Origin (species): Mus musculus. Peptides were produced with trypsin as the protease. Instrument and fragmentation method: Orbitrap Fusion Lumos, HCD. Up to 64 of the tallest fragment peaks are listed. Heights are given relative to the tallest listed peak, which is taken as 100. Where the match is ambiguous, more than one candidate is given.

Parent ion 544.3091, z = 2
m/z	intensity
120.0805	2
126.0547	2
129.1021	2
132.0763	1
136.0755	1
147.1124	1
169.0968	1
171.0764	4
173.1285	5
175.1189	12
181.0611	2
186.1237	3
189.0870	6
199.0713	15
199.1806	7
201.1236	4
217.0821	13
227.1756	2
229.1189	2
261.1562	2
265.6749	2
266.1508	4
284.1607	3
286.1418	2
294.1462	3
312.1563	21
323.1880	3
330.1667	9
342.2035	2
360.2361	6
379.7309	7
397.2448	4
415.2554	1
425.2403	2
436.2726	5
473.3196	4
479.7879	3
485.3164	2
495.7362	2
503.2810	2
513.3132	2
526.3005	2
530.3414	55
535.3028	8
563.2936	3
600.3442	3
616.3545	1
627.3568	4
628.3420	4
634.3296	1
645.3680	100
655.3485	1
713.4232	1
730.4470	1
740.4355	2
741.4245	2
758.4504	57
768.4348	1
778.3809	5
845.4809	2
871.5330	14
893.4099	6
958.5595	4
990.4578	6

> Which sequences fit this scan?
ESLIDGIK[+57.0215]R
Match confidence: very likely
Not ruled out: ESILDGLK[+57.0215]R (long shot)
I/L variants: identical fragment masses.

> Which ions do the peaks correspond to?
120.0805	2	unknown
126.0547	2	unknown
129.1021	2	unknown
132.0763	1	unknown
136.0755	1	unknown
147.1124	1	unknown
169.0968	1	unknown
171.0764	4	unknown
173.1285	5	internal SL-CO
175.1189	12	y1
181.0611	2	unknown
186.1237	3	unknown
189.0870	6	a2
199.0713	15	b2-H2O
199.1806	7	internal LI-CO
201.1236	4	internal SL
217.0821	13	b2
227.1756	2	internal LI
229.1189	2	internal ID
261.1562	2	unknown
265.6749	2	y4++
266.1508	4	unknown
284.1607	3	unknown
286.1418	2	internal IDG
294.1462	3	unknown
312.1563	21	b3-H2O
323.1880	3	y5++
330.1667	9	b3
342.2035	2	internal LID
360.2361	6	y2
379.7309	7	y6++
397.2448	4	unknown
415.2554	1	unknown
425.2403	2	b4-H2O
436.2726	5	y7++
473.3196	4	y3
479.7879	3	y8++
485.3164	2	unknown
495.7362	2	unknown
503.2810	2	unknown
513.3132	2	y4-NH3
526.3005	2	unknown
530.3414	55	y4
535.3028	8	precursor-H2O++
563.2936	3	unknown
600.3442	3	unknown
616.3545	1	unknown
627.3568	4	y5-H2O
628.3420	4	y5-NH3
634.3296	1	unknown
645.3680	100	y5
655.3485	1	unknown
713.4232	1	unknown
730.4470	1	unknown
740.4355	2	y6-H2O
741.4245	2	y6-NH3
758.4504	57	y6
768.4348	1	unknown
778.3809	5	unknown
845.4809	2	unknown
871.5330	14	y7
893.4099	6	unknown
958.5595	4	unknown
990.4578	6	unknown

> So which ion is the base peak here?
Identity of m/z 645.3680: y5 - the last 5 residues (DGIKR), charge 1+.

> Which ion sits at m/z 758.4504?
Ion y6 is the peak at m/z 758.4504: the last 6 residues (IDGIKR), charge 1+.